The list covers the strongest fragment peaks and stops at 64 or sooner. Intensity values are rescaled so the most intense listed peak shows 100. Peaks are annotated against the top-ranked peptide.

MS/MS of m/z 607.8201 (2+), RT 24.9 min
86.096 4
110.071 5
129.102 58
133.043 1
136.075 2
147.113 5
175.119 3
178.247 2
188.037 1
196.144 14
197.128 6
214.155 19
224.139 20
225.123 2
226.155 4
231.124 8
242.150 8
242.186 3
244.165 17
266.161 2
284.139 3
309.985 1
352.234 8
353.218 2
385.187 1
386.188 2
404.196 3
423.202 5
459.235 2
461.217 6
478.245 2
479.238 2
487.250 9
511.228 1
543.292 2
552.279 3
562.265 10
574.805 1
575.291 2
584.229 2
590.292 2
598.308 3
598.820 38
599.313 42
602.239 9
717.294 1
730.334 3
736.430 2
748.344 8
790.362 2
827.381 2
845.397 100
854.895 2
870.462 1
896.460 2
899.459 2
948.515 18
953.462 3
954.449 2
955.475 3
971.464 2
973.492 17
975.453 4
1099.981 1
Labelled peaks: 86.096: imm L/I; 129.102: y1-H2O; 133.043: imm C(cam); 147.113: y1; 214.155: a2; 224.139: b2-H2O; 225.123: b2-NH3; 226.155: y2-H2O; 242.150: b2; 242.186: internal LK; 244.165: y2; 284.139: internal PW; 352.234: b3-H2O; 353.218: b3-NH3; 385.187: internal PWT; 386.188: y3-H2O; 404.196: y3; 423.202: y7++; 461.217: y4; 478.245: y8-H2O++; 487.250: y8++; 562.265: y5; 598.820: precursor-H2O++; 599.313: precursor-NH3++; 602.239: internal PWTGC(cam); 730.334: y6-H2O; 748.344: y6; 827.381: y7-H2O; 845.397: y7; 953.462: b8-H2O; 954.449: b8-NH3; 955.475: y8-H2O; 973.492: y8
Call: QLKPWTGC(cam)PK
P(correct): 0.99
Other possibilities: -
Molecular formula: C55H87N15O14S
Calculated mass: 1213.6278 Da
Explained intensity: 80%
Bonds covered: 8 of 9
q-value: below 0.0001
Precursor neutral mass: 1213.626 Da
Stretches of unproven order: Q1-L2

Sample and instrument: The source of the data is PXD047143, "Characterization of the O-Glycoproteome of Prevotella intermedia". The sample originates from Prevotella intermedia ATCC 25611 = DSM 20706. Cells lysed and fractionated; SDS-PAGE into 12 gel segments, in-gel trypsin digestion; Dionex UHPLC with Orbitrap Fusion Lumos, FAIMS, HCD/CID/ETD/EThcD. The sample: strain: ATCC 25611. Protease used: trypsin. Instrument = Orbitrap Fusion Lumos.